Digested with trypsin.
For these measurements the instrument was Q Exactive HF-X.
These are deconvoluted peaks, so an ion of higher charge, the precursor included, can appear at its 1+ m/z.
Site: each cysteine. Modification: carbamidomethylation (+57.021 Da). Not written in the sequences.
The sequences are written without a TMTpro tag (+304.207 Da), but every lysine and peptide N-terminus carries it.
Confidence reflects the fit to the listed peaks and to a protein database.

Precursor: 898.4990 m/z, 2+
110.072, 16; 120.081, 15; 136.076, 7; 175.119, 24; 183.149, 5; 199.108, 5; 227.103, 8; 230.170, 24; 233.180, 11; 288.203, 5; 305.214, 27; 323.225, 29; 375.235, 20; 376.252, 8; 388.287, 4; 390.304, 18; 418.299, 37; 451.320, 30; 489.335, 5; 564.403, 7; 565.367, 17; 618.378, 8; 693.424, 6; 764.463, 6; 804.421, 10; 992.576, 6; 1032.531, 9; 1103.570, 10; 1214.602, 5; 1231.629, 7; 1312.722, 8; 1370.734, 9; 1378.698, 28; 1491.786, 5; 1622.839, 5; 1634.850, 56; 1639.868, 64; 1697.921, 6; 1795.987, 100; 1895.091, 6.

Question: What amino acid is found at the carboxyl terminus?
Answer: Arginine, R.

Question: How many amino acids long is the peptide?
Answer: Peptide length = 13 residues.

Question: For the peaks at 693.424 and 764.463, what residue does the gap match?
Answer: Observed 71.039, residue mass 71.037, matched to alanine (A).

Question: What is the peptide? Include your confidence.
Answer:
#1 IFQAVESVQDTVR	0.99

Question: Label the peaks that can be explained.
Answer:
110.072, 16 ?; 120.081, 15 imm F; 136.076, 7 ?; 175.119, 24 y1+; 183.149, 5 ?; 199.108, 5 ?; 227.103, 8 ?; 230.170, 24 ?; 233.180, 11 ?; 288.203, 5 ?; 305.214, 27 tag ion; 323.225, 29 ?; 375.235, 20 y3+; 376.252, 8 ?; 388.287, 4 ?; 390.304, 18 a1+; 418.299, 37 b1+; 451.320, 30 ?; 489.335, 5 ?; 564.403, 7 ?; 565.367, 17 b2+; 618.378, 8 ?; 693.424, 6 b3+; 764.463, 6 b4+; 804.421, 10 y7+; 992.576, 6 b6+; 1032.531, 9 y9+; 1103.570, 10 y10+; 1214.602, 5 y11-NH3+; 1231.629, 7 y11+; 1312.722, 8 ?; 1370.734, 9 ?; 1378.698, 28 y12+; 1491.786, 5 ?; 1622.839, 5 ?; 1634.850, 56 ?; 1639.868, 64 ?; 1697.921, 6 ?; 1795.987, 100 precursor+; 1895.091, 6 ?.

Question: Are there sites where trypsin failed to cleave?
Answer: Count: 0.

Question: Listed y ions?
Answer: y1, y3, y7, y9, y10, y11 and y12.